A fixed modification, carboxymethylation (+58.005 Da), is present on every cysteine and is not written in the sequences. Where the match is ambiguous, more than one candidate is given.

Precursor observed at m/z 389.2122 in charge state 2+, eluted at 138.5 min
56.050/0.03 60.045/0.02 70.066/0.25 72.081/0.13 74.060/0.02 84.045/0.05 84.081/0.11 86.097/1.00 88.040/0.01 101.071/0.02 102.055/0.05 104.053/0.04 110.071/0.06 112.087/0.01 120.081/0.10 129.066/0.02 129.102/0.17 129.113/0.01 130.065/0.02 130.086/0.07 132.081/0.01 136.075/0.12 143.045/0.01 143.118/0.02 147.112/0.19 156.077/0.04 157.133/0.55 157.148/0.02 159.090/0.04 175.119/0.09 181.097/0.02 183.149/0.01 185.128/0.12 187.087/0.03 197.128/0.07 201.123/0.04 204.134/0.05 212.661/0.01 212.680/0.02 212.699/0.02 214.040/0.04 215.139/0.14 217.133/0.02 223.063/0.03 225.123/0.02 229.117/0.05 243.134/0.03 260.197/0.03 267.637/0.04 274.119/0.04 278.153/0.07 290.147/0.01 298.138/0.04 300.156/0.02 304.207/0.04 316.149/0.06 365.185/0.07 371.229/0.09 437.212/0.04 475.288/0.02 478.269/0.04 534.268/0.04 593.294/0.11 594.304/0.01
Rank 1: ALDLSMK
Certainty: 98%
Monoisotopic mass: 776.4102 Da; Mass error: -0.5 ppm; Matched intensity: 58%; Observed mass: 776.410 Da
Ions assigned: 86.097 [imm(L/I)], 157.133 [a2+], 147.112 [y1+], 129.102 [y1-H2O+], 185.128 [b2+], 84.081 [imm(K-NH3)], 593.294 [y5+], 130.086 [y1-NH3+], 278.153 [y2+], 365.185 [y3+], 316.149 [int. DLS], 229.117 [int. LD], 104.053 [imm(M)], 478.269 [y4+], 201.123 [int. LS], 298.138 [int. DLS-H2O], 300.156 [b3+], 60.045 [imm(S)], 88.040 [imm(D)]

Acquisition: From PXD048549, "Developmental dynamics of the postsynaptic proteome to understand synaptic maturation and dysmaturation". Species in the dataset: Callithrix jacchus and Mus musculus. The sample: health: normal; time: adult; extract: postsynaptic density fraction. Proteins were digested with trypsin. Spectra were recorded on Q Exactive HF-X using HCD fragmentation.